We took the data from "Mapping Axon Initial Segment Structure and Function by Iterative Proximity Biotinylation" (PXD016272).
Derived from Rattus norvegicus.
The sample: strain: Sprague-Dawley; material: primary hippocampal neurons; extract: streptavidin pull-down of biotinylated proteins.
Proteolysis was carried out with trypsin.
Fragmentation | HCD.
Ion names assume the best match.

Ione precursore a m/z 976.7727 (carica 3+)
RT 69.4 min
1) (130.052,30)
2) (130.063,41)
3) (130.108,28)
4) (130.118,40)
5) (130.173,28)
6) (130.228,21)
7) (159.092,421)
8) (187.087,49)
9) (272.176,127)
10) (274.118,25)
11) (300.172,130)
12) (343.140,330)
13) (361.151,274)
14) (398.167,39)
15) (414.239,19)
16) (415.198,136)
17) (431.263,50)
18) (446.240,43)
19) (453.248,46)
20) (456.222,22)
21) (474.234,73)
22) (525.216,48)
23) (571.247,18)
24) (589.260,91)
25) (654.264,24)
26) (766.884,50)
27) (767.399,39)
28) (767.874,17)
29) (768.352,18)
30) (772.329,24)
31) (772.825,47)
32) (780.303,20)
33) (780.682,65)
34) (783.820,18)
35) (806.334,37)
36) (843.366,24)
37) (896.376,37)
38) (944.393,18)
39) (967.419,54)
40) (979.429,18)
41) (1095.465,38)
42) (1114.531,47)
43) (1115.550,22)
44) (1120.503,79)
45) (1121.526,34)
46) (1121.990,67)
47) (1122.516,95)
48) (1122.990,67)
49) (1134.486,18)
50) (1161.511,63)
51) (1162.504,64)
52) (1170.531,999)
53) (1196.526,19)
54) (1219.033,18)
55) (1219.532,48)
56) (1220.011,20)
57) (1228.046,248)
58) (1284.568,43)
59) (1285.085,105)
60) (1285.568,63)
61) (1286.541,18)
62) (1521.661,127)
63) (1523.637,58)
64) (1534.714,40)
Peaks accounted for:
159.09  imm. W
272.18  int. WI-CO
274.12  int. SW
300.17  int. WI
343.14  b3-H2O
361.15  b3
415.20  int. WID
446.24  a4
456.22  b4-H2O
474.23  b4
525.22  y4
571.25  b5-H2O
589.26  b5
654.26  y5
767.87  y13++
896.38  y7
967.42  y8
1095.47  y9
1121.99  y19++
1161.51  y20-H2O++
1170.53  y20++
1196.53  y10
1219.03  y21-H2O++
1219.53  y21-NH3++
1228.05  y21++
1284.57  y22++
1534.71  y13
Peptide matches:
1. SSWIDPPEEEHSPQLTQAELESC(cam)MK (confidence 90%)
Modifications: carbamidomethylation on C23 | Calculated mass: 2927.2953 Da | Matched intensity: 69% | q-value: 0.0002 | Residues the ladder does not order: S1-W3, P7-S12, P13-L15, E19-L20, S22-K25